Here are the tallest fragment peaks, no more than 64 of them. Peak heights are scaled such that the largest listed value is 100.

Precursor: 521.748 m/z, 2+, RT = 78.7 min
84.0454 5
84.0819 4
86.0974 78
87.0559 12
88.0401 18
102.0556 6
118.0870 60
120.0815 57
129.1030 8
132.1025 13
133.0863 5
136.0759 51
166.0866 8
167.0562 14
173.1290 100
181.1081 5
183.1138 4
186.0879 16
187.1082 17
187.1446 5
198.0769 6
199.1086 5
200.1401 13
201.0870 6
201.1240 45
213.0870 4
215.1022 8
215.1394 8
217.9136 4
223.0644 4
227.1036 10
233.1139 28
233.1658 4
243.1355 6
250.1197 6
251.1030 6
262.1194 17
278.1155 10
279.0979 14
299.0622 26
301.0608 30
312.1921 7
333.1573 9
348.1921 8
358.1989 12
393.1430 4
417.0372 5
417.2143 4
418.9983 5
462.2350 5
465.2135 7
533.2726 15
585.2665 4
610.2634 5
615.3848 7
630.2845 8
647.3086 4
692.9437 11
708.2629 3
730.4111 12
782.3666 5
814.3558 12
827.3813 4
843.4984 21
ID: SLFNANYDV (confidence 99%)
Modifications: none; Elemental formula: C47H67N11O16; Monoisotopic mass: 1041.4767 Da; Bond coverage: 6 of 8; From protein: LRP chaperone MESD (MESD, Q14696); Taxon: Homo sapiens; Measured neutral mass: 1041.481 Da
Marked peaks:
86.0974	imm L/I
87.0559	imm N
88.0401	imm D
118.0870	y1
120.0815	imm F
136.0759	imm Y
173.1290	a2
183.1138	b2-H2O
186.0879	internal NA
201.1240	b2
215.1022	y2-H2O
233.1139	y2
250.1197	internal NY-CO
251.1030	internal YD-CO
262.1194	internal FN
278.1155	internal NY
279.0979	internal YD
333.1573	internal FNA
348.1921	b3
393.1430	internal NYD
462.2350	b4
533.2726	b5
630.2845	b6-NH3

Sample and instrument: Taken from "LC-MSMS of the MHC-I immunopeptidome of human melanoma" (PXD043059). The biological material was derived from Homo sapiens. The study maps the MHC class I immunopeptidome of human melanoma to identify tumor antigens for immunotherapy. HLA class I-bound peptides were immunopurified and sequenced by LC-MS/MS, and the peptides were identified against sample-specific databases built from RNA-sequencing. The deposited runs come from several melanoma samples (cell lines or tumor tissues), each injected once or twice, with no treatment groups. Digestion: none; peptides measured without protease treatment. MS used: orbitrap.